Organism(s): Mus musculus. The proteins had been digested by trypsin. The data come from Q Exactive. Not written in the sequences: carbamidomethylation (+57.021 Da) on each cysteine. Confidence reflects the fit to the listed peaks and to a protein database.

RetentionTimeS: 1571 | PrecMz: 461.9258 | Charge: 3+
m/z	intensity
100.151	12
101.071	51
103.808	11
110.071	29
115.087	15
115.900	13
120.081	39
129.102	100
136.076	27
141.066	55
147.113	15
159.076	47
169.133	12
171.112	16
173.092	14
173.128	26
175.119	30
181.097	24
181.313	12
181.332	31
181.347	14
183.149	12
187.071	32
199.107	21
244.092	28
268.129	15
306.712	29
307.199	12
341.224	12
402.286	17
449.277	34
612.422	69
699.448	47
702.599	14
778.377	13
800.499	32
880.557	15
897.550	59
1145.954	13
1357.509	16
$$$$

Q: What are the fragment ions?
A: 147.11 y1 +K, 402.29 y3 +RV, 612.42 y5 +PI, 306.71 y5++, 699.45 y6 +S, 800.50 y7 +T, 897.55 y8 +P, 449.28 y8++, 187.07 b2 +AD, 129.10 y1-H2O, 341.22 y6-H2O++, 159.08 a2, 101.07 immonium Q

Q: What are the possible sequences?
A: ADQATPTSPIRVK
P(correct): 99%
Also possible: none

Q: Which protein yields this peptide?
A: Filamin-A (Flna, Q8BTM8), residues 853 to 865.

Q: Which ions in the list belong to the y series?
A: y1, y3, y5, y6, y7 and y8.

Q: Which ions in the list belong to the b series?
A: b2.

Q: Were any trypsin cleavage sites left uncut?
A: 1 found, after R11.